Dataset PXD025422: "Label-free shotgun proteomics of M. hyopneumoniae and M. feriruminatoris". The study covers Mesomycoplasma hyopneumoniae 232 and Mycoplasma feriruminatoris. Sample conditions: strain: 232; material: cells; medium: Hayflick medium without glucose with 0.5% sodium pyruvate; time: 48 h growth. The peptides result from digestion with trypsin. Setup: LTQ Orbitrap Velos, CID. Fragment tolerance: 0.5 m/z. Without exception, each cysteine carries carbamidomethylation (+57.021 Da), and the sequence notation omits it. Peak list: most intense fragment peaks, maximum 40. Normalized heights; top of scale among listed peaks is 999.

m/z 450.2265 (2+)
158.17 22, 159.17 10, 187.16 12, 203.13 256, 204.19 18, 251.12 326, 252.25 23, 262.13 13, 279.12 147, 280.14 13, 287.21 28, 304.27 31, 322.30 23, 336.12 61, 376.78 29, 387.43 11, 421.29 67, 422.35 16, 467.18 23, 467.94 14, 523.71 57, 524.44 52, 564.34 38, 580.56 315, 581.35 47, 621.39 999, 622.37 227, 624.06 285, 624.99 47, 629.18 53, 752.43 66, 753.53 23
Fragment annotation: 304.27 (y2 +RE) | 564.34 (y4 +LF) | 621.39 (y5 +G) | 279.12 (b2 +FM) | 336.12 (b3 +G) | 287.21 (y2-NH3) | 251.12 (a2) | 421.29 (a4) | 622.37 (y5+i)
Peptide matches:
1. FMGLFRE (confidence 95%)
Molecular formula: C42H62N10O10S
Error: +1.5 ppm
Share of listed intensity explained: 57%
Cleavages seen: 3 of 6
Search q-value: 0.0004
Neutral mass: 898.438 Da